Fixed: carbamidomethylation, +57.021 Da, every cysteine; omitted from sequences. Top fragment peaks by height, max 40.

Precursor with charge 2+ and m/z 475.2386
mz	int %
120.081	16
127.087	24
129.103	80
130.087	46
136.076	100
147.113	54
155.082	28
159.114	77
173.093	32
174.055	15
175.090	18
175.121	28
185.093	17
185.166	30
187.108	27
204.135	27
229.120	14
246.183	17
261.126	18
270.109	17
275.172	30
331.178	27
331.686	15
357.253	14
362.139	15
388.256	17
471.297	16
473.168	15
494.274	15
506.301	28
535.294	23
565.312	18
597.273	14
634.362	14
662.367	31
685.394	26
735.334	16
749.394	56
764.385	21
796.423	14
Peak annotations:
mz,ion
147.11,y1
204.14,y2
275.17,y3
388.26,y4
535.29,y5
634.36,y6
749.39,y7
129.10,y1-H2O
130.09,y1-NH3
187.11,y2-NH3
471.30,y5-CH4SO
685.39,y7-CH4SO
173.09,a2
362.14,int. DVM[+15.9949]
Best candidate: [+27.9949]-ATDVM[+15.9949]IAGK
Reliability: 65%
Close rivals: AT[+27.9949]DVM[+15.9949]IAGK (10%); other (25%)
The site of the modification is ambiguous.

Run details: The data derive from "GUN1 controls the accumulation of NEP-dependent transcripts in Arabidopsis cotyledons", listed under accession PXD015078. This one is from Arabidopsis thaliana. Conditions of this sample: strain: Col-0; genotype: wild type; material: seedlings (cotyledons); treatment: none (no lincomycin); time: 6 days after sowing; extract: soluble protein fraction. Digestion enzyme: trypsin. Data acquired on Q Exactive.